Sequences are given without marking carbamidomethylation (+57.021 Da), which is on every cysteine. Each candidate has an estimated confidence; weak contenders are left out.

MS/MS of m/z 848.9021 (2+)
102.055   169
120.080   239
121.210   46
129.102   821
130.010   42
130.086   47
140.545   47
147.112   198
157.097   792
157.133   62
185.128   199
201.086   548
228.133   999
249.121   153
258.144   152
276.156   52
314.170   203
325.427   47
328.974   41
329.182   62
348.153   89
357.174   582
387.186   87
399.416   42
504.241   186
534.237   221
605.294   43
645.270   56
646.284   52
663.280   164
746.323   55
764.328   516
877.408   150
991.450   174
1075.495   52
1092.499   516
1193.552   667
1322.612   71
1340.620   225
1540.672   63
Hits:
* (+43.01)-IAEFTTNLTEEEEK - fairly confident
Chemical formula: C72H113N17O30
Calculated monoisotopic mass: 1695.7839 Da
Precursor error: +3.4 ppm
Matched intensity: 91%
Bonds covered: 12 of 13
From protein: Myosin-9 (MYH9, P35579)
Position in protein: 1001-1014
Assignments:
imm. E	102.055
imm. F	120.080
a1+	129.102
y1-NH3+	130.086
y1+	147.112
b1+	157.097
internal-AE	201.086
b2+	228.133
internal-FT	249.121
y2-H2O+	258.144
y2+	276.156
a3+	329.182
internal-AEF	348.153
b3+	357.174
y3-H2O+	387.186
b4+	504.241
y4+	534.237
b5+	605.294
y5-H2O+	645.270
y5+	663.280
y6-H2O+	746.323
y6+	764.328
y7+	877.408
y8+	991.450
y9-NH3+	1075.495
y9+	1092.499
y10+	1193.552
y11-H2O+	1322.612
y11+	1340.620
y13+	1540.672

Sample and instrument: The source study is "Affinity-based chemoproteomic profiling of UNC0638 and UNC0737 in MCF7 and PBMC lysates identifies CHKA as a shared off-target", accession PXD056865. The sample comes from Homo sapiens. The sample: strain: peripheral blood mononuclear cells; material: whole cell lysate; extract: affinity pull-down on immobilised UNC0965 (biotinylated UNC0638). Protease: trypsin. The data come from Q Exactive. Note that fragments of known charge are reported as if singly charged.